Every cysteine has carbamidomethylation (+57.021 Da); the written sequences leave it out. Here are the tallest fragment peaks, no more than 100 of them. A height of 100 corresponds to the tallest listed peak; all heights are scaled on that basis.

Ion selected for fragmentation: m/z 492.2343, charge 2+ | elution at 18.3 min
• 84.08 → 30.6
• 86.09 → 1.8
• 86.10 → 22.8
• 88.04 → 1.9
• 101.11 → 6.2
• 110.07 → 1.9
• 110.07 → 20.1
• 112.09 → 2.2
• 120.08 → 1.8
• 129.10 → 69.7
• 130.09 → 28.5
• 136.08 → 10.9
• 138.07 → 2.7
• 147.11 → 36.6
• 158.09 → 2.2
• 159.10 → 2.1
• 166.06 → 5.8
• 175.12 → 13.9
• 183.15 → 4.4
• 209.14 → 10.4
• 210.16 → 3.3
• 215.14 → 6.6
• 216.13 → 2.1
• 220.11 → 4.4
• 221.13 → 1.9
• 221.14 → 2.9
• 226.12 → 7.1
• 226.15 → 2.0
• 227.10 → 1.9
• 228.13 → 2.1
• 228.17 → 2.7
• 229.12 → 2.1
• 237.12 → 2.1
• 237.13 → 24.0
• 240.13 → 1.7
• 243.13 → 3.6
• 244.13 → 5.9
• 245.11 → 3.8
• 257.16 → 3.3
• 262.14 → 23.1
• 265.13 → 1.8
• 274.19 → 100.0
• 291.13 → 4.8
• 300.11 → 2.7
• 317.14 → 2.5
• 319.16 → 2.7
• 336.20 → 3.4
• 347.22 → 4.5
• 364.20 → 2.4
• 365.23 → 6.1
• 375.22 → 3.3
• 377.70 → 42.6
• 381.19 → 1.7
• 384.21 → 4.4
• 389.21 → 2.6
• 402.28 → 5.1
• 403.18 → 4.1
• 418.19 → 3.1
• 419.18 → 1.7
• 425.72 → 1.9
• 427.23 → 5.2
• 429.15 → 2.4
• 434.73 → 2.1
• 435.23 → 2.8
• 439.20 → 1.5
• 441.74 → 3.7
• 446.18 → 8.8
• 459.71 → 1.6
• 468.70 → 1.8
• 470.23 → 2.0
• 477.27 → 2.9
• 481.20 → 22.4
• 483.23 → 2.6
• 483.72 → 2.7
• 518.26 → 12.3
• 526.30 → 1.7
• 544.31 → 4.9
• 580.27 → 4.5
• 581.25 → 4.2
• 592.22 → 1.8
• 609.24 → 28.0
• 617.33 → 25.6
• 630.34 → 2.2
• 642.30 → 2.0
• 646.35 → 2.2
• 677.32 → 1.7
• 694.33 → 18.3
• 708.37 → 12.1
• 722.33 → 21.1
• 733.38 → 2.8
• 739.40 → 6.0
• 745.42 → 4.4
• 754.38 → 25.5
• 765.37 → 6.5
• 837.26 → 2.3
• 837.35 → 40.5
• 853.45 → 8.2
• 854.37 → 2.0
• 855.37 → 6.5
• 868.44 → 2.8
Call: CREYLDK
Confidence: 0.98
Modified residues: only the fixed ones | Molecular formula: C41H66N12O14S | Precursor mass error: -0.2 ppm | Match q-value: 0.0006 | Neutral mass: 982.454 Da | Order not fixed by the main ion series: C1-R2
Interpreted peaks: y1-H2O at 129.10, b6 at 837.35, y1 at 147.11, K-NH3 immonium at 84.08, y1-NH3 at 130.09, b4 at 609.24, y2 at 262.14, L/I immonium at 86.10, b5 at 722.33, a5 at 694.33, Y immonium at 136.08, b3 at 446.18, K immonium at 101.11, y2-H2O at 244.13, a4 at 581.25, y2-NH3 at 245.11, y3 at 375.22, a3 at 418.19, parent-NH3²⁺ at 483.72, b2-NH3 at 300.11, parent-H2O²⁺ at 483.23, b2 at 317.14, b3-NH3 at 429.15, R-NH3 immonium at 112.09, D immonium at 88.04, b4-NH3 at 592.22, b6²⁺ at 419.18
Probably mixed in: KVHVEDVR [z=2] - y1 at 175.12, b2 at 228.17, y2 at 274.19, b3 at 365.23, y3 at 389.21, y4 at 518.26, y5 at 617.33, b6 at 708.37, y6 at 754.38, y7 at 853.45

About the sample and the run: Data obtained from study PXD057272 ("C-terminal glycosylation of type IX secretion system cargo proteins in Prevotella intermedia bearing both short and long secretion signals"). This one is from Prevotella intermedia ATCC 25611 = DSM 20706. Conditions of this sample: strain: ATCC 25611; medium: brain-heart infusion and tryptic soy broth with hemin, vitamin K and cysteine; time: 24 h growth. Proteins were cut into peptides with trypsin. The mass spectrometer was Orbitrap Fusion Lumos.